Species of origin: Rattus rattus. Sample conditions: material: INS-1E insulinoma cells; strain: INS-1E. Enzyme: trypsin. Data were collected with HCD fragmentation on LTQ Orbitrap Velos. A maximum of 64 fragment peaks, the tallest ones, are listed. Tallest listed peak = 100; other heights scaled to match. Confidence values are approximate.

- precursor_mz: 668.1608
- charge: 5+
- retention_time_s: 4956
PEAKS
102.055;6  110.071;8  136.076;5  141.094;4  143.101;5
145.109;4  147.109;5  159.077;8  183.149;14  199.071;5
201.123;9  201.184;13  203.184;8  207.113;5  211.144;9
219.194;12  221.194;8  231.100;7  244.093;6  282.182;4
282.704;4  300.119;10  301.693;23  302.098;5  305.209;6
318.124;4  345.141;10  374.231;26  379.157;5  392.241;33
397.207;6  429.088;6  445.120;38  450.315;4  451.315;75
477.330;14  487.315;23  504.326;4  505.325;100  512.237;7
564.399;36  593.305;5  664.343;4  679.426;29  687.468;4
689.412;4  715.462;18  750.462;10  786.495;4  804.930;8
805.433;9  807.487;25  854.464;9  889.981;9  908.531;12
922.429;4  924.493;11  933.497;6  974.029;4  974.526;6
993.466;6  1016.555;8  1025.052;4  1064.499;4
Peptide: [iTRAQ8plex]-SLPLADDVDLQHVASVTESFTGADLK[iTRAQ8plex]
Est. probability: 99%
Formula: C133[13C]14H238N36[15N]2O49; Calculated mass: 3335.7710 Da; Matched intensity: 74%; Stretches of unproven order: P3-L4, V8-H12, V16-F20
Annotation: y1 +K[iTRAQ8plex] (451.315), y2 +L (564.399), y2++ (282.704), y3 +D (679.426), y4 +A (750.462), y5 +G (807.487), y6 +T (908.531), b1 +[iTRAQ8plex]-S (392.241), b2 +L (505.325), b4 +PL (715.462), b5 +A (786.495), b7 +DD (1016.555), b12++ (804.930), b13++ +V (854.464), b14++ +A (889.981), b15++ +S (933.497), b2-H2O (487.315), b15-H2O++ (924.493), b16-H2O++ (974.029), b16-NH3++ (974.526), b17-NH3++ (1025.052), a2 (477.330), a4 (687.468), internal AS (159.077), internal LP-CO (183.149), internal VT (201.123), internal LP (211.144), internal TE (231.100), internal GAD (244.093), internal PLA (282.182), internal TES-H2O (300.119), internal ADD (302.098), internal TES (318.124), internal TGAD (345.141), internal PLAD (397.207), internal PLADD (512.237), Imm-E (102.055), Imm-H (110.071), tag ion (305.209), b12++ iso1 (805.433)